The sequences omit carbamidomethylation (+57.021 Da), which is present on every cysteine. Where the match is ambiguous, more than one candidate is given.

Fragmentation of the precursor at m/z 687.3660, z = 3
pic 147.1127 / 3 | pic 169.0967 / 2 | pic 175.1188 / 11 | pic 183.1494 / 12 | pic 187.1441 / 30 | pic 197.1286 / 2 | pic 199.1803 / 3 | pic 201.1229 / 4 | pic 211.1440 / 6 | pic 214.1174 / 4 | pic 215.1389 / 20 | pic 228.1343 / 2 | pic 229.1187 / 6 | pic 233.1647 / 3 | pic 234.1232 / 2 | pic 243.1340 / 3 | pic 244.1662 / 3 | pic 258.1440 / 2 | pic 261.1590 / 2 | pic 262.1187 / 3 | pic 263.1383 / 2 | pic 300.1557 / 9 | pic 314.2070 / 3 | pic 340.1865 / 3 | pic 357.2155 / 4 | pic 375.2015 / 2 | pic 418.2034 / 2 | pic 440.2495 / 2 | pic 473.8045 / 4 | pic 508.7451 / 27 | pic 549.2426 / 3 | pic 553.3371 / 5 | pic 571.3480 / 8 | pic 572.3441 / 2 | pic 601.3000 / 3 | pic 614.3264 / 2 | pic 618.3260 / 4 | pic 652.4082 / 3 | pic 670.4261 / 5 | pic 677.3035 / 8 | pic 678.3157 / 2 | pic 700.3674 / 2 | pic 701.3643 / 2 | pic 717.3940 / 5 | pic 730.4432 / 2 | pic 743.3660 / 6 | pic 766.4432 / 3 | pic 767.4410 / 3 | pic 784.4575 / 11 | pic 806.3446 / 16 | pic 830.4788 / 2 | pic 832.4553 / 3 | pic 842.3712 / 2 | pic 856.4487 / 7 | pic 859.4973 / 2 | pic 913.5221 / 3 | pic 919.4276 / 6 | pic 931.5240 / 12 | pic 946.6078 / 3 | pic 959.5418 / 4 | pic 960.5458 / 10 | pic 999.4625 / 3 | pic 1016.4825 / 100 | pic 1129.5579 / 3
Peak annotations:
| m/z | ion |
|---|---|
| 1016.4825 | y8 |
| 187.1441 | a2 |
| 508.7451 | y8(2+) |
| 215.1389 | b2 |
| 806.3446 | y6 |
| 931.5240 | b9 |
| 183.1494 | int IP-CO |
| 175.1188 | y1 |
| 784.4575 | b8 |
| 571.3480 | b6 |
| 677.3035 | y5 |
| 211.1440 | int IP |
| 919.4276 | y7 |
| 553.3371 | b6-H2O |
| 357.2155 | int IVSG |
| 214.1174 | int VN |
| 1129.5579 | y9 |
| 243.1340 | int IE |
| 314.2070 | b3 |
| 652.4082 | b7-H2O |
| 549.2426 | y4 |
| 233.1647 | int FI-CO |
| 913.5221 | b9-H2O |
| 999.4625 | y8-NH3 |
| 766.4432 | b8-H2O |
| 262.1187 | int NF |
| 340.1865 | int PIE |
| 418.2034 | y3 |
| 261.1590 | int FI |
| 440.2495 | b5-H2O |
| 375.2015 | int NFI |
| 234.1232 | int NF-CO |
| 258.1440 | int SGL |
| 197.1286 | b2-H2O |
Leading candidate: TIVSGLVNFIPIEQMQDR (prob. 99%)
Modifications: none
Elemental formula: C91H150N24O28S
Precursor error: -0.5 ppm
Matched intensity: 75%
Backbone bonds with an ion: 12 of 17
Protein: Tyrosine--tRNA ligase (PSYICH_LOCUS5367, A0A9P0CUH9)
Taxon: Psylliodes chrysocephalus
Measured neutral mass: 2059.076 Da

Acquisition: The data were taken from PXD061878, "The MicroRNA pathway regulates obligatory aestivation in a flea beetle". Sample organism: Psylliodes chrysocephalus. Sample conditions: material: whole body, adult females (pool of 4). Protein digestion was performed with trypsin. Instrument and fragmentation method: Q Exactive, HCD.